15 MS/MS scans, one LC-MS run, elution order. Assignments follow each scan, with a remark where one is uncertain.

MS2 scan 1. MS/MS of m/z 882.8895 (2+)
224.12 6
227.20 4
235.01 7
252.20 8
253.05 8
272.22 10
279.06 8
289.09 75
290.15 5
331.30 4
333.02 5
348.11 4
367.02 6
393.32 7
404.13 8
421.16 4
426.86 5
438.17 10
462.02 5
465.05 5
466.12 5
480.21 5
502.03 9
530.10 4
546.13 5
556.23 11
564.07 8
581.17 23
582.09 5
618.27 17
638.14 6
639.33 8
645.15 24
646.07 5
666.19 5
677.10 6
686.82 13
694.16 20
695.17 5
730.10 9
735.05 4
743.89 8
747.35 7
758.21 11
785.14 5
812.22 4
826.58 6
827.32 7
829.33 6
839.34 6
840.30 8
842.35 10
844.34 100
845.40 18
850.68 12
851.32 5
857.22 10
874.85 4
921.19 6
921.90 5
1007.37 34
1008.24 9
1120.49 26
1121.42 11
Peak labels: y(2) at 289.09 | y(3) at 404.13 | y(5) at 618.27 | y(6) at 747.35 | y(7) at 844.34 | y(8) at 1007.37 | y(9) at 1120.49 | y(11)++ at 686.82 | y(12)++ at 743.89 | b(2) at 279.06 | b(4) at 530.10 | b(5) at 645.15 | b(6) at 758.21 | b(7) at 921.19 | y(7)-NH3 at 827.32 | a(4) at 502.03 | b(5) 13C at 646.07 | y(7) 13C at 845.40 | y(8) 13C at 1008.24 | y(9) 13C at 1121.42
Call: MM(ox)NHDLYPETIDNR
Confidence: possible
Alternative assignments: M(ox)MNHDLYPETIDNR (possible)
The fragments leave the site open.

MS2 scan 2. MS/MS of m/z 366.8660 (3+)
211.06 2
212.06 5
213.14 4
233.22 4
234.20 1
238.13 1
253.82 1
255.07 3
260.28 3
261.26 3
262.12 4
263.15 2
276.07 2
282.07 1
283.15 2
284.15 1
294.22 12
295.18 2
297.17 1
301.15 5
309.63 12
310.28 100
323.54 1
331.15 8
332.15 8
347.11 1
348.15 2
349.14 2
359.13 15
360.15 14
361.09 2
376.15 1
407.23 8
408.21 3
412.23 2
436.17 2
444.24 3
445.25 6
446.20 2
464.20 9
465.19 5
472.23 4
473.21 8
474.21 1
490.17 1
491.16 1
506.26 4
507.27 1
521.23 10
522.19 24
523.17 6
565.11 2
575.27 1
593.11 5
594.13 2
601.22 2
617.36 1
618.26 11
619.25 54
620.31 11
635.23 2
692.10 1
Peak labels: y(2) at 294.22 | y(3) at 407.23 | y(4) at 506.26 | b(3) at 301.15 | b(4) at 464.20 | b(5) at 593.11 | b(3)-H2O at 283.15 | y(5)-NH3++ or y(5)-H2O++ at 309.63 | y(3) 13C at 408.21 | y(4) 13C at 507.27 | b(5) 13C at 594.13
Call: KGDYEVLFK
Confidence: probable
Elemental formula: C52H79N11O15
Bonds covered: 5 of 8

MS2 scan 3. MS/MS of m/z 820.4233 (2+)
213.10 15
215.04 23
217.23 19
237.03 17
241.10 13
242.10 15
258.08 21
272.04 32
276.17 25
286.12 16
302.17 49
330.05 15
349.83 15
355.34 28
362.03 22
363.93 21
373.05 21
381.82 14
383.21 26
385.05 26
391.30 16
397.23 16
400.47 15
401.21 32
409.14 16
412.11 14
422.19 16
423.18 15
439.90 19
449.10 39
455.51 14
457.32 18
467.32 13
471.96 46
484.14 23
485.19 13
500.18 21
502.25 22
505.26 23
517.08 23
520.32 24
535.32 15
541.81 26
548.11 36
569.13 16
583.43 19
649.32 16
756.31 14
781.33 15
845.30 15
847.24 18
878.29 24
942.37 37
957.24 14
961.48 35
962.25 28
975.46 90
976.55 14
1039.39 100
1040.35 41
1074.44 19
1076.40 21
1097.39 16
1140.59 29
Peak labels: y(3) at 422.19 | y(4) at 535.32 | y(5) at 649.32 | y(7) at 845.30 | y(8) at 942.37 | y(8)++ at 471.96 | y(9) at 1039.39 | y(9)++ at 520.32 | y(10) at 1140.59 | b(2) at 215.04 | b(3) at 272.04 | b(4) at 401.21 | b(5) at 500.18 | y(2)-NH3 at 258.08 | b(4)-H2O at 383.21 | a(4) at 373.05 | y(9) 13C at 1040.35
Call: VDGEVTPPPVNLM(ox)QK
Confidence: confident
Elemental formula: C71H118N18O24S
Bonds covered: 10 of 14

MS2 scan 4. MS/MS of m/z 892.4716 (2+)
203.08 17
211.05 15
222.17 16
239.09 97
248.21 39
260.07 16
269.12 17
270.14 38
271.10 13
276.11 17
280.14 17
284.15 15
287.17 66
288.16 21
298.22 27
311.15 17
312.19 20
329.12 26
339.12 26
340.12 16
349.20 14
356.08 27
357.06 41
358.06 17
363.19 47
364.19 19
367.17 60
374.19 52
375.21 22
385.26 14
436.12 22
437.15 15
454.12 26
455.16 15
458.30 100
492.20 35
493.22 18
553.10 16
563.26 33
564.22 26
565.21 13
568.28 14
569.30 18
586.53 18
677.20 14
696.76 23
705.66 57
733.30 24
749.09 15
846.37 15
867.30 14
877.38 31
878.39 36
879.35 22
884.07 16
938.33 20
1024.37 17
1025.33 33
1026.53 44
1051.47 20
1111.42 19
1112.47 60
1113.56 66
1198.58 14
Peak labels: y(2) at 248.21 | y(4) at 458.30 | y(6) at 733.30 | y(7) at 846.37 | b(2) at 239.09 | b(3) at 367.17 | b(4) at 454.12 | b(8) at 867.30 | b(9) at 938.33 | b(10) at 1051.47 | b(11) at 1198.58 | y(5)-NH3 at 569.30 | b(3)-H2O at 349.20 | b(4)-H2O at 436.12 | a(2) at 211.05 | a(3) at 339.12
Call: THQSLDNAALFQPITK
Confidence: confident
Elemental formula: C79H126N22O25
Bonds covered: 9 of 15

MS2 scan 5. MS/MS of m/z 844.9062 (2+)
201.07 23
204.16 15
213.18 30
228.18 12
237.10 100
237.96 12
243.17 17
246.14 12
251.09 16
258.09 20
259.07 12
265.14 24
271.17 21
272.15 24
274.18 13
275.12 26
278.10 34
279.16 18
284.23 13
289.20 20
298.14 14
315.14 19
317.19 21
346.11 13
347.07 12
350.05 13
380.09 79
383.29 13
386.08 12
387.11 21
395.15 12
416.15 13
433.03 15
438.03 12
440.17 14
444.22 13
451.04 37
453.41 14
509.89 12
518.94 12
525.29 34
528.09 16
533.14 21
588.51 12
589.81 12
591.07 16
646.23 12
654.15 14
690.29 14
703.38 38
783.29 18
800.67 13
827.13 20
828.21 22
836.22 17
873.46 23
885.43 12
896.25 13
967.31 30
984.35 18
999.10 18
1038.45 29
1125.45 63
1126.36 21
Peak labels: y(2) at 275.12 | y(3) at 438.03 | y(4) at 525.29 | y(5) at 654.15 | y(6) at 783.29 | y(7) at 896.25 | y(8) at 967.31 | y(9) at 1038.45 | y(10) at 1125.45 | b(2) at 265.14 | b(3) at 380.09 | b(4) at 451.04 | y(2)-NH3 at 258.09 | b(4)-H2O at 433.03 | a(2) at 237.10 | y(10) 13C at 1126.36
Call: TYDAISAAIEESYQK
Confidence: confident
Elemental formula: C74H113N17O28
Bonds covered: 12 of 14

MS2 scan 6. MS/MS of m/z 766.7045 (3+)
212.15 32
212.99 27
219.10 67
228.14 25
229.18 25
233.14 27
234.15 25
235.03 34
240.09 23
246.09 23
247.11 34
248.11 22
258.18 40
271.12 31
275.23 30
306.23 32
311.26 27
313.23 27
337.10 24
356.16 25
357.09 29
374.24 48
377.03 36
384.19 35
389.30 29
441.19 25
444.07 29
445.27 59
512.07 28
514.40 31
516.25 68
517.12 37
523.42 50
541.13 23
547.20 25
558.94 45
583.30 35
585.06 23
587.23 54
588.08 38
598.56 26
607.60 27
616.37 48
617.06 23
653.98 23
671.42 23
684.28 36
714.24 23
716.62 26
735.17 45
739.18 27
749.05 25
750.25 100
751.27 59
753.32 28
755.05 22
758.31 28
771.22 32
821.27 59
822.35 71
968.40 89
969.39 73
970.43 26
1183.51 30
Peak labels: y(2) at 246.09 | y(3) at 374.24 | y(4) at 445.27 | y(5) at 516.25 | y(6) at 587.23 | y(7) at 750.25 | y(8) at 821.27 | y(9) at 968.40 | b(2) at 247.11 | b(3) at 384.19 | b(4) at 441.19 | b(5) at 512.07 | b(6) at 583.30 | b(8) at 771.22 | b(10)++ at 523.42 | b(11)++ at 558.94 | b(12)++ at 616.37 | b(14)++ at 739.18 | y(2)-H2O at 228.14 | y(3)-NH3 at 357.09 | b(8)-H2O at 753.32 | a(2) at 219.10 | y(2)-NH3 or b(2)-H2O at 229.18 | a(3) or y(3)-H2O at 356.16 | b(7) or y(13)++ at 684.28 | y(7) 13C at 751.27
Call: FVHGAATSC(cam)NADVFAYAAAQVK
Confidence: confident
Elemental formula: C102H152N28O31S
Bonds covered: 17 of 21

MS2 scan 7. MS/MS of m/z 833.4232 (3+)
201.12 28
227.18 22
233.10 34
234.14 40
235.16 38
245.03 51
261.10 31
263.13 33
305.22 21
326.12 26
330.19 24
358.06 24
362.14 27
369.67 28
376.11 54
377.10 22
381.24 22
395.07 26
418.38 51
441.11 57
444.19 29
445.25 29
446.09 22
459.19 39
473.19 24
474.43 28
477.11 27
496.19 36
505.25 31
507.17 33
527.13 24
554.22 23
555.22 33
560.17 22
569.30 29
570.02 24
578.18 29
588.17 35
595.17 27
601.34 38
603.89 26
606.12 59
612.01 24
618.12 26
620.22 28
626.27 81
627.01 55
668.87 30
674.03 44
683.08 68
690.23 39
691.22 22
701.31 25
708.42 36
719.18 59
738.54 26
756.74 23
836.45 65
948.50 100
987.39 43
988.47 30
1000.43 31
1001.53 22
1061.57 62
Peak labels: y(3) at 305.22 | y(9) at 987.39 | y(17)+++ at 595.17 | b(4) at 474.43 | b(11) at 1000.43 | b(12)++ at 569.30 | b(13)++ at 626.27 | b(14)++ at 683.08 | b(15)++ at 756.74 | y(9) 13C at 988.47 | b(11) 13C at 1001.53
Call: RIGFGANAVGGHNLFPNLNDETGK
Confidence: probable
Elemental formula: C109H168N34O34
Bonds covered: 8 of 23

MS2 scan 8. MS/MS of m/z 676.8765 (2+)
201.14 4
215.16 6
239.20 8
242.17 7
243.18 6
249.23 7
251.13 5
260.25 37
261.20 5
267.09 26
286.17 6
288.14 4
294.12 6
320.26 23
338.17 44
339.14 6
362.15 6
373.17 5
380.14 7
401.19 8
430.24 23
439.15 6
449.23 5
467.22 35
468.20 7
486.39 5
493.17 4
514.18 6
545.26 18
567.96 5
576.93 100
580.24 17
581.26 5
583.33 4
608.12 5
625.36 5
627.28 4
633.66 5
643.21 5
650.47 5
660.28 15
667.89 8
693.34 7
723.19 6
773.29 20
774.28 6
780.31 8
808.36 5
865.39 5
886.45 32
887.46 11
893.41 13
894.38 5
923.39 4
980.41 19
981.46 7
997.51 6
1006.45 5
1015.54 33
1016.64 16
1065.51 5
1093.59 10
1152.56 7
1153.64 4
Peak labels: y(2) at 260.25 | y(3) at 373.17 | y(4) at 430.24 | y(5) at 545.26 | y(6) at 660.28 | y(7) at 773.29 | y(8) at 886.45 | y(9) at 1015.54 | y(10) at 1152.56 | y(10)++ at 576.93 | b(2) at 201.14 | b(3) at 338.17 | b(4) at 467.22 | b(5) at 580.24 | b(6) at 693.34 | b(7) at 808.36 | b(8) at 923.39 | b(9) at 980.41 | b(10) at 1093.59 | y(2)-H2O at 242.17 | y(6)-NH3 at 643.21 | y(9)-H2O at 997.51 | b(3)-H2O at 320.26 | b(4)-H2O at 449.23 | a(4) at 439.15 | a(10) at 1065.51 | p-H2O++ at 667.89 | b(4) 13C at 468.20 | b(5) 13C at 581.26 | y(7) 13C at 774.28 | y(8) 13C at 887.46 | b(9) 13C at 981.46 | y(9) 13C at 1016.64 | y(10) 13C at 1153.64
Call: SLHELLDDGILK
Confidence: confident
Elemental formula: C60H101N15O20
Bonds covered: 9 of 11

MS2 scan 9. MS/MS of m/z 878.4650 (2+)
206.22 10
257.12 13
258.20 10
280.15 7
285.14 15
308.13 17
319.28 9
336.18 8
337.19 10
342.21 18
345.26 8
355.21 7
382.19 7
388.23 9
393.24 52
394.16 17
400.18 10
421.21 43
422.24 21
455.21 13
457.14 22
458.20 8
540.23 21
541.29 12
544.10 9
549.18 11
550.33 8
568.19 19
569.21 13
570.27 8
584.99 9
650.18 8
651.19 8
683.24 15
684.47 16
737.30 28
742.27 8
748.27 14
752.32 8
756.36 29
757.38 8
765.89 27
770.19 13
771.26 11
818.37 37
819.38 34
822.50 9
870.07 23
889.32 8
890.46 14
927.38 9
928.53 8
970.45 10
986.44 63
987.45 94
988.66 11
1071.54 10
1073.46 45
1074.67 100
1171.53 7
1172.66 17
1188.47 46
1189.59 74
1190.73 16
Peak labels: y(3) at 345.26 | y(5) at 549.18 | y(6) at 650.18 | y(8) at 818.37 | y(9) at 889.32 | y(10) at 986.44 | y(11) at 1073.46 | y(12) at 1188.47 | b(4) at 421.21 | b(5) at 568.19 | b(6) at 683.24 | b(7) at 770.19 | y(12)-NH3 at 1171.53 | b(7)-H2O at 752.32 | b(12)-H2O at 1189.59 | a(4) at 393.24 | a(5) at 540.23 | a(7) at 742.27 | b(12)-H2O 13C at 1190.73
Call: LLGHFDSPAPATGFGLR
Confidence: confident
Elemental formula: C81H122N22O22
Bonds covered: 9 of 16

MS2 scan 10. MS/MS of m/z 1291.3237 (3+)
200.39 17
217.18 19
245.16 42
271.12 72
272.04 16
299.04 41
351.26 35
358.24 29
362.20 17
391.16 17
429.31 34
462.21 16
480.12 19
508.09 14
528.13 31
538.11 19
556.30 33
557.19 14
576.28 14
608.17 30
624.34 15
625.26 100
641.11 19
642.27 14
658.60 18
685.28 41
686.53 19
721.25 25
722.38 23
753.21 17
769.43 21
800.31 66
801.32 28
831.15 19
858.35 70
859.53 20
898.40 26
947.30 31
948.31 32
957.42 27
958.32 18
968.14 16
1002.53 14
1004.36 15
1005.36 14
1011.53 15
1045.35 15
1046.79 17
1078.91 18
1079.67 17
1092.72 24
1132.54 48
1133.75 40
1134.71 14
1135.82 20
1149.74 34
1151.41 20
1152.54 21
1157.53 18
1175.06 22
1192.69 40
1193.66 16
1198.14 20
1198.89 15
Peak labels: y(3) at 351.26 | y(4) at 480.12 | y(5) at 608.17 | y(6) at 721.25 | y(7) at 858.35 | y(8) at 957.42 | y(10) at 1151.41 | y(10)++ at 576.28 | b(4) at 299.04 | b(6) at 556.30 | b(7) at 685.28 | b(8) at 800.31 | b(9) at 947.30 | b(10) at 1004.36 | b(11) at 1132.54 | b(20)++ at 1092.72 | a(4) at 271.12 | b(6) 13C at 557.19 | b(8) 13C at 801.32 | y(7) 13C at 859.53 | y(8) 13C at 958.32
Call: AAGVKEEDFGKPFIAVC(cam)NSYIDIVPGHVHLQEFGK
Confidence: confident
Elemental formula: C177H267N45O51S
Bonds covered: 15 of 34

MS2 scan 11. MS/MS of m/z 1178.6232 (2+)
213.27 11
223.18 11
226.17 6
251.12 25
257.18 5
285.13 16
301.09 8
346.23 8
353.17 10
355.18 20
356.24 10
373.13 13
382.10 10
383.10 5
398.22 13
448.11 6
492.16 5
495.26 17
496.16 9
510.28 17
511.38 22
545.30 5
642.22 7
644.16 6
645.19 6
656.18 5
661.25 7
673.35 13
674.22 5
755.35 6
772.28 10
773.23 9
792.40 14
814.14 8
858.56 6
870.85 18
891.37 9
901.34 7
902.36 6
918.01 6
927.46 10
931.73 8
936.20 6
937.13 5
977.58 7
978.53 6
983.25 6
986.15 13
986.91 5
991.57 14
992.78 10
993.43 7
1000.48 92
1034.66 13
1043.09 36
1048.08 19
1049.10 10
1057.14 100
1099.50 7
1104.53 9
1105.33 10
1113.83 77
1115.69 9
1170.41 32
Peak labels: y(4) at 495.26 | b(2) at 226.17 | b(3) at 373.13 | b(4) at 510.28 | b(5) at 673.35 | b(6) at 772.28 | b(7) at 901.34 | b(8) at 1000.48 | b(3)-H2O at 355.18 | b(4)-H2O at 492.16 | b(5)-NH3 at 656.18 | b(6)-NH3 at 755.35 | p-NH3++ at 1170.41 | b(5) 13C at 674.22
Call: KPFHYVEVNKDEDLFHLLI
Confidence: confident
Elemental formula: C112H166N26O30
Bonds covered: 8 of 18

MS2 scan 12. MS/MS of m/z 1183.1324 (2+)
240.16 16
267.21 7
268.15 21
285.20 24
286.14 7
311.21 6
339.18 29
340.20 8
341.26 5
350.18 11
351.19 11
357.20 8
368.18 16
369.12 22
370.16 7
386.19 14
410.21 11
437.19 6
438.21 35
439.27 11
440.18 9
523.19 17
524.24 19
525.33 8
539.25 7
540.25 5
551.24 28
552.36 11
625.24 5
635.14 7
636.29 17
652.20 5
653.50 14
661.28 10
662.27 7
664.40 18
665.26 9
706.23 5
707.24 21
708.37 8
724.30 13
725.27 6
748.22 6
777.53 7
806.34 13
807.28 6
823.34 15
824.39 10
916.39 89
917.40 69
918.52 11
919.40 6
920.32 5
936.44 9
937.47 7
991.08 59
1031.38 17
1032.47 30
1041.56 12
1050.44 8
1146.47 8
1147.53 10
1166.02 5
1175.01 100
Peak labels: y(3) at 437.19 | y(4) at 524.24 | y(5) at 661.28 | y(6) at 748.22 | y(8) at 916.39 | y(9) at 1031.38 | y(10) at 1146.47 | b(3) at 285.20 | b(4) at 386.19 | b(7) at 653.50 | b(8) at 724.30 | b(9) at 823.34 | b(10) at 936.44 | b(3)-H2O at 267.21 | b(3)-NH3 at 268.15 | b(4)-H2O at 368.18 | b(4)-NH3 at 369.12 | b(6)-NH3 at 523.19 | b(7)-H2O at 635.14 | b(7)-NH3 at 636.29 | b(8)-NH3 at 707.24 | b(9)-NH3 at 806.34 | a(7) at 625.24 | p-NH3++ at 1175.01 | b(4)-NH3 13C at 370.16 | y(4) 13C at 525.33 | b(8)-NH3 13C at 708.37 | b(8) 13C at 725.27 | b(9)-NH3 13C at 807.28 | b(9) 13C at 824.39 | b(10) 13C at 937.47
Call: QGVTPGLAVILIGDDPASHSYVR
Confidence: confident
Elemental formula: C105H169N29O33
Bonds covered: 13 of 22

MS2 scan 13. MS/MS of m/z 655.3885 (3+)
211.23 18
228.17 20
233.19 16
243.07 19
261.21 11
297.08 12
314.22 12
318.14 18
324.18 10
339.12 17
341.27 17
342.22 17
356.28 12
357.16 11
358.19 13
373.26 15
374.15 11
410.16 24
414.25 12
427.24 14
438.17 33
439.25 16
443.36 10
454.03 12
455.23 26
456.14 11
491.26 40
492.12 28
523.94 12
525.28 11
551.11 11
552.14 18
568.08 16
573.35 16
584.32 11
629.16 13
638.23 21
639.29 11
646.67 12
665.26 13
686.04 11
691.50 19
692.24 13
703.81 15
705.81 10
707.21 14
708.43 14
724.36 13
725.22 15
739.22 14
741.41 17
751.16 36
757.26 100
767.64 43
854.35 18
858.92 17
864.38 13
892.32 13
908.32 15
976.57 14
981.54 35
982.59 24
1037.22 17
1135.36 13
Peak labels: y(3) at 373.26 | y(5) at 638.23 | y(6) at 751.16 | y(7) at 864.38 | y(15)++ at 739.22 | y(16)++ at 767.64 | b(3) at 318.14 | y(5) 13C at 639.29
Call: GIFLGAAAGAALSLLHKPTR
Confidence: probable
Elemental formula: C90H150N26O23
Bonds covered: 7 of 19

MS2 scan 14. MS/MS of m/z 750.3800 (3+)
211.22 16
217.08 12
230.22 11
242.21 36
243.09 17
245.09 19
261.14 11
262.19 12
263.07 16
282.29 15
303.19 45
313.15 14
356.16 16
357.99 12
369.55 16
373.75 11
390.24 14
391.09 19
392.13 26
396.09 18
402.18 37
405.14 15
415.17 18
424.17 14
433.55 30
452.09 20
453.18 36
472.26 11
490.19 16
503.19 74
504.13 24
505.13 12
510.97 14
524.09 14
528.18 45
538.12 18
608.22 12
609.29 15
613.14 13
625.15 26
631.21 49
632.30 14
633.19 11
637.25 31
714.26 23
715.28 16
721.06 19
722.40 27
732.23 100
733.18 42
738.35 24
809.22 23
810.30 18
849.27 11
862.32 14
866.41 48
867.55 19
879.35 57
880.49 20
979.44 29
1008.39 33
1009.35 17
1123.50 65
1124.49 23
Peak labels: y(2) at 303.19 | y(3) at 402.18 | y(4) at 503.19 | y(5) at 631.21 | y(6) at 732.23 | y(7) at 879.35 | y(8) at 1008.39 | y(9) at 1123.50 | y(12)++ at 721.06 | b(2) at 242.21 | b(3) at 356.16 | b(5) at 528.18 | b(6) at 625.15 | b(7) at 738.35 | b(9) at 866.41 | b(10) at 979.44 | b(10)++ at 490.19 | y(7)-NH3 at 862.32 | b(4)-NH3 at 396.09 | b(6)-NH3 at 608.22 | y(4) 13C at 504.13 | y(5) 13C at 632.30 | y(6) 13C at 733.18 | b(9) 13C at 867.55 | y(7) 13C at 880.49 | y(8) 13C at 1009.35 | y(9) 13C at 1124.49
Call: IQNGDPIAGLFDEFTQTVQR
Confidence: confident
Elemental formula: C99H153N27O33
Bonds covered: 16 of 19

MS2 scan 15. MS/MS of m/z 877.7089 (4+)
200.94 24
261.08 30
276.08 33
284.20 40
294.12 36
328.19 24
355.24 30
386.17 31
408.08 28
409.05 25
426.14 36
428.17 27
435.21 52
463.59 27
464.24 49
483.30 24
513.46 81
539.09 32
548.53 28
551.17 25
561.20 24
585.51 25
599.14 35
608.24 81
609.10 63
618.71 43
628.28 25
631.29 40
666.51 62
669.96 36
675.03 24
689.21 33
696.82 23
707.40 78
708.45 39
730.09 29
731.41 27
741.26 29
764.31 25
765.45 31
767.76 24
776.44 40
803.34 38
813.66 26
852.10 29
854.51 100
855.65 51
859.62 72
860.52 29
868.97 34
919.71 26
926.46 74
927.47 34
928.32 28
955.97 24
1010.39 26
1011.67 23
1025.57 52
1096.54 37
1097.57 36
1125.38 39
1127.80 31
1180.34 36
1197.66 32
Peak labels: y(2) at 294.12 | y(4) at 464.24 | y(5) at 551.17 | y(6) at 608.24 | y(7) at 707.40 | y(8) at 854.51 | y(8)++ at 428.17 | y(10) at 1010.39 | y(16)++ at 813.66 | b(10) at 926.46 | b(11) at 1025.57 | b(12) at 1096.54 | b(13) at 1197.66 | b(19)++ at 868.97 | b(19)-H2O++ at 859.62 | y(2)-H2O or y(5)++ at 276.08 | y(7) 13C at 708.45 | y(8) 13C at 855.65 | b(10) 13C at 927.47
Call: LPVVNFAAGGVATPADAALM(ox)MQLGADGVFVGSGIFK
Confidence: possible
Alternative assignments: LPVVNFAAGGVATPADAALMM(ox)QLGADGVFVGSGIFK (unlikely)
The fragments leave the site open.

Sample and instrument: Organism of origin: Bacillus subtilis subsp. subtilis NCIB 3610 = ATCC 6051 = DSM 10. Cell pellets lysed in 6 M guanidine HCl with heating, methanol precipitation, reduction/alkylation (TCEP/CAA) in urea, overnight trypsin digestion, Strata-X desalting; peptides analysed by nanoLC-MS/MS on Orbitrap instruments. Conditions of this sample: strain: NCIB 3610; material: pellicle biofilm cells; time: 28 h. Enzyme used for proteolysis: trypsin. These are HCD spectra. Fragment tolerance: 0.5 m/z.